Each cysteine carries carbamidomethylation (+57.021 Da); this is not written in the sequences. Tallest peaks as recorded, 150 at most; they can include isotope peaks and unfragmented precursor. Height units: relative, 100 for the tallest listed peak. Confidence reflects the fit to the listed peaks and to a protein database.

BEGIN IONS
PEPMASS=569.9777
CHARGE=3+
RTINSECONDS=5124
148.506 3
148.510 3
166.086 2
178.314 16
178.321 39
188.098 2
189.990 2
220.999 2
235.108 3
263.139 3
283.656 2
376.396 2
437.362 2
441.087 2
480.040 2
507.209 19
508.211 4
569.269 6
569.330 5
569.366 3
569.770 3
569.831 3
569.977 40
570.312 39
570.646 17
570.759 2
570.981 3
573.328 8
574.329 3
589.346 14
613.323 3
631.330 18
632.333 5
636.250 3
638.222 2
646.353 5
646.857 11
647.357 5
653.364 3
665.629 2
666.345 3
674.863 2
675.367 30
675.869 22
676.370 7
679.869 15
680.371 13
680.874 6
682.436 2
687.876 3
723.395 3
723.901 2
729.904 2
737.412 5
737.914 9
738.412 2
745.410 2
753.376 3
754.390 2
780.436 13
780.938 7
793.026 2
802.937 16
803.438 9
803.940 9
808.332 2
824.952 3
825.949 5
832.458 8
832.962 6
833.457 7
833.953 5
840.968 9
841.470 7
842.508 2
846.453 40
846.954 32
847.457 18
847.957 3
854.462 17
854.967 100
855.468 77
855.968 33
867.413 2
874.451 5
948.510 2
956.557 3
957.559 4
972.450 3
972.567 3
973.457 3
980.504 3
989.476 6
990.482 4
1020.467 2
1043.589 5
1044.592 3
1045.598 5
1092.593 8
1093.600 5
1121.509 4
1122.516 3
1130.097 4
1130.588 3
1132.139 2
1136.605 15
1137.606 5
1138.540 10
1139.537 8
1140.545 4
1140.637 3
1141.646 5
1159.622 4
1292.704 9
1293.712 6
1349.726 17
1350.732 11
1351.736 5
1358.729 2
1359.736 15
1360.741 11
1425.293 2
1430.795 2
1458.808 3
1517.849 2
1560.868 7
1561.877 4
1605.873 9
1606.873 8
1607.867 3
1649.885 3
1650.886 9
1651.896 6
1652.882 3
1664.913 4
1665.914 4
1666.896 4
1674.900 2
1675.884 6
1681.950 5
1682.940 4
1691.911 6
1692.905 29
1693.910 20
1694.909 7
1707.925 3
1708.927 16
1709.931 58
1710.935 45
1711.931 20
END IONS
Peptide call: SFVTVDSNLRRGIPF 0.99
Modified residues: none; Theoretical neutral mass: 1706.9104 Da; Mass error: +0.5 ppm; Explained intensity: 36%; Cleavages seen: 12 of 14; Order not fixed by the main ion series: T4-D6
Fragment assignments:
166.086 → y1
263.139 → y2
589.346 → y5
972.567 → y8
687.876 → y12(2+)
737.412 → y13(2+)
573.328 → z5
956.557 → z8
1043.589 → z9
1358.729 → z12
679.869 → z12(2+)
802.937 → z14(2+)
235.108 → b2
723.395 → b13(2+)
666.345 → c6
753.376 → c7
867.413 → c8
980.504 → c9
1136.605 → c10
1292.704 → c11
646.857 → c11(2+)
1349.726 → c12
675.367 → c12(2+)
780.436 → c14(2+)
957.559 → z8+H
1044.592 → z9+H
1159.622 → z10+H
1359.736 → z12+H
1458.808 → z13+H
1605.873 → z14+H
569.977 → precursor(3+)
854.462 → precursor(2+)
1707.925 → precursor
570.312 → precursor(3+) 13C
570.646 → precursor(3+) 13C2
570.981 → precursor(3+) 13C3
574.329 → z5 13C
647.357 → c11(2+) 13C
675.869 → c12(2+) 13C
676.370 → c12(2+) 13C2
680.371 → z12(2+) 13C
680.874 → z12(2+) 13C2
723.901 → b13(2+) 13C
737.914 → y13(2+) 13C
738.412 → y13(2+) 13C2
780.938 → c14(2+) 13C
803.438 → z14(2+) 13C
803.940 → z14(2+) 13C2
1137.606 → c10 13C
1293.712 → c11 13C
1350.732 → c12 13C
1351.736 → c12 13C2
1360.741 → z12+H 13C
1606.873 → z14+H 13C
1607.867 → z14+H 13C2

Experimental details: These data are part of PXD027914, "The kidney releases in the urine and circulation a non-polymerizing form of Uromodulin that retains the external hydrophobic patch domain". Sample from Homo sapiens. The sample: method: Orbitrap Fusion Lumos, chymotrypsin digest, EThcD. The digestion used chymotrypsin. Fragmentation type: EThcD.